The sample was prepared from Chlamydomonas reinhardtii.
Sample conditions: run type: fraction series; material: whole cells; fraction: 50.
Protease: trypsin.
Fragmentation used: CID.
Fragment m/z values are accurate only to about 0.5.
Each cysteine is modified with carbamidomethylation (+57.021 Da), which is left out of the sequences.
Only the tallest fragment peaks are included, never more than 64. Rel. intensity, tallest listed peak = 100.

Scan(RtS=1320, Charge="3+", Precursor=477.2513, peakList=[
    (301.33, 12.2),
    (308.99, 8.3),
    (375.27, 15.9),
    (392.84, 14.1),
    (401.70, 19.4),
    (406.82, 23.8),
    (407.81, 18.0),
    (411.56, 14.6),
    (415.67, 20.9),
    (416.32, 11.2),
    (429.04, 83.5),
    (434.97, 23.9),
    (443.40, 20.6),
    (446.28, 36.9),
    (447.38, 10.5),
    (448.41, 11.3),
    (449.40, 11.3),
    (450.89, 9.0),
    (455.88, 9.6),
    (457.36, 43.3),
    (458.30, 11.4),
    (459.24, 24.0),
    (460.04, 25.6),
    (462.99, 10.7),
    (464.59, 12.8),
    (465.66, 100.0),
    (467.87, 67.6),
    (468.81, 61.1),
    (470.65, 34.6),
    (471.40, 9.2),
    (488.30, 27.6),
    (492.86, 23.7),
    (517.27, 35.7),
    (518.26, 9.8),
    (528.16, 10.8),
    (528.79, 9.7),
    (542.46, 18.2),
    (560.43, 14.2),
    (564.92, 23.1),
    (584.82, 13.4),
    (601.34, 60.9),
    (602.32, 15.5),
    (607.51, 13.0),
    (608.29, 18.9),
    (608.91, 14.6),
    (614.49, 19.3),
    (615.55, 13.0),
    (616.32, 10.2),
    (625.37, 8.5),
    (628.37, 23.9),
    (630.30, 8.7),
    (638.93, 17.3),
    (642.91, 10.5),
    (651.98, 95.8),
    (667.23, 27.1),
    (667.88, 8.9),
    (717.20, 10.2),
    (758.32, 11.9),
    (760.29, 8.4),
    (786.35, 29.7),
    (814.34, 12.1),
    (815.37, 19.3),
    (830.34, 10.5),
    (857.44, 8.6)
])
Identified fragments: b8++ = 457.36, y4 = 446.28, y5 = 517.27, b12++ = 628.37, b9++ = 492.86, y3 = 375.27, b11++ = 584.82, b7 = 814.34, y4 iso1 = 447.38, y5 iso1 = 518.26, y6++ = 308.99
Proposed sequence: AQEREEAVAALSR
Estimated probability: 99%
Mods: none
Calculated mass: 1428.7321 Da
Intensity explained: 16%
Cleavages seen: 6 of 12
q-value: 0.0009
Source protein: GRIP domain-containing protein (CHLRE_09g398808v5, A0A2K3DEU8)
Residues: 536-548
Organism: Chlamydomonas reinhardtii
Neutral mass: 1428.732 Da